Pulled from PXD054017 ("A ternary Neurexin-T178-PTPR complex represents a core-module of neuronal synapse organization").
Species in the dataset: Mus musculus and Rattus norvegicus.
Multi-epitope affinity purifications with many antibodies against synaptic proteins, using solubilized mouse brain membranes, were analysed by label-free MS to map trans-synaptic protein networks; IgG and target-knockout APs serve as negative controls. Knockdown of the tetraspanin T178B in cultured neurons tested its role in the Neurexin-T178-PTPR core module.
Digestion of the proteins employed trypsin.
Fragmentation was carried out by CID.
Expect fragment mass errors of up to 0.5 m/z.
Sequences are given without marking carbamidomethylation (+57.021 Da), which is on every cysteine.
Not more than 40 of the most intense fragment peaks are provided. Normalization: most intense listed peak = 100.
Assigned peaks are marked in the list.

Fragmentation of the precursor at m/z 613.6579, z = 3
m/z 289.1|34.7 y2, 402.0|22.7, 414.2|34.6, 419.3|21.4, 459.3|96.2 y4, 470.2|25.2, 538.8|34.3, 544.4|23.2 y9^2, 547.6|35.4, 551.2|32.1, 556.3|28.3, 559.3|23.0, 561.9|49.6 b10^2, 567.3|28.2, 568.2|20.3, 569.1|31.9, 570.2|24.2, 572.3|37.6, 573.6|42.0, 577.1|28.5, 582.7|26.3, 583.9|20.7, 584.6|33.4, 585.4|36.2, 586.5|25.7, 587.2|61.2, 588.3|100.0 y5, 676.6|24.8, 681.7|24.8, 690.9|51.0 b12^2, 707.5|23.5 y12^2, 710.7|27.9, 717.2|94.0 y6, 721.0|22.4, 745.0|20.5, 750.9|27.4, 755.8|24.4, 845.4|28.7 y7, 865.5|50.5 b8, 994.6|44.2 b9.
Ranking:
#1 LKAIE[-18.0106]QSIEQEEGLNR 40%
#2 LKAIEQS[-18.0106]IEQEEGLNR 40%
#3 LKAIEQSIE[-18.0106]QEEGLNR 5%
#4 something unlisted 15%
The fragments leave the site open.